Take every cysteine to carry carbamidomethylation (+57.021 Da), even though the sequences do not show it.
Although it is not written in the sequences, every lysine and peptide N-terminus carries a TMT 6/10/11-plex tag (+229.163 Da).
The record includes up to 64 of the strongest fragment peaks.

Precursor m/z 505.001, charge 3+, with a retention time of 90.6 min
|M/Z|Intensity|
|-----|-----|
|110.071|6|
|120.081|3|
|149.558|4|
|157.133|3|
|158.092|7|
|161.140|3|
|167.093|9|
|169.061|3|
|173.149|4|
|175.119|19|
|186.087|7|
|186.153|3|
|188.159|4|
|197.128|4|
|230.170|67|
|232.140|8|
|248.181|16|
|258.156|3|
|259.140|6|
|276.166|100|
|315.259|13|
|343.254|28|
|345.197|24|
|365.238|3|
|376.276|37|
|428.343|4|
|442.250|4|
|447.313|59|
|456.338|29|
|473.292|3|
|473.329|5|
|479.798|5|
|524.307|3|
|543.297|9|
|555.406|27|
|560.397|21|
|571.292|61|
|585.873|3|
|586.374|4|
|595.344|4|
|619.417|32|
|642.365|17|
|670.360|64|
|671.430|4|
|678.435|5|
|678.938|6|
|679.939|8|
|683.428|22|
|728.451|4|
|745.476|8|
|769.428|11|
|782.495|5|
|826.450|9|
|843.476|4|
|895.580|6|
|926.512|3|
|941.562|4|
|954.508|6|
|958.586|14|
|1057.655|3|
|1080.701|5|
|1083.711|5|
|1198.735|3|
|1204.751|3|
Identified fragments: 175.119 = y1 +R; 276.166 = y2 +T; 958.586 = y6; 479.798 = y6^2+; 1057.655 = y7 +V; 585.873 = y8^2+ +I; 343.254 = b1 +I; 456.338 = b2 +I; 555.406 = b3 +V; 619.417 = b7^2+; 158.092 = y1-17; 258.156 = y2-18; 259.140 = y2-17; 941.562 = y6-17; 315.259 = a1; 428.343 = a2; 586.374 = LKD internal; 683.428 = PLKD internal; 230.170 = cleaved tag
Interpretation: IIVPLKDTR (confidence 99%)
Mods: only the fixed ones
Elemental formula: C64[13C]8H127N15[15N]2O17
Backbone bonds with an ion: 5 of 8
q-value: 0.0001
Residues the ladder does not order: P4-D7
Probably mixed in: DPEVVGQLAK (3+), giving 376.276 = y1; 442.250 = b2; 447.313 = y2; 560.397 = y3; 571.292 = b3; 670.360 = b4; 745.476 = y5; 769.428 = b5; 826.450 = b6; 954.508 = b7

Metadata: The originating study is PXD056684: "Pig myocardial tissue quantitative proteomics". The sample was taken from Sus scrofa domesticus. The sample: strain: Large White; material: myocardial tissue. The digest was prepared with trypsin. Measured on Orbitrap Fusion (HCD).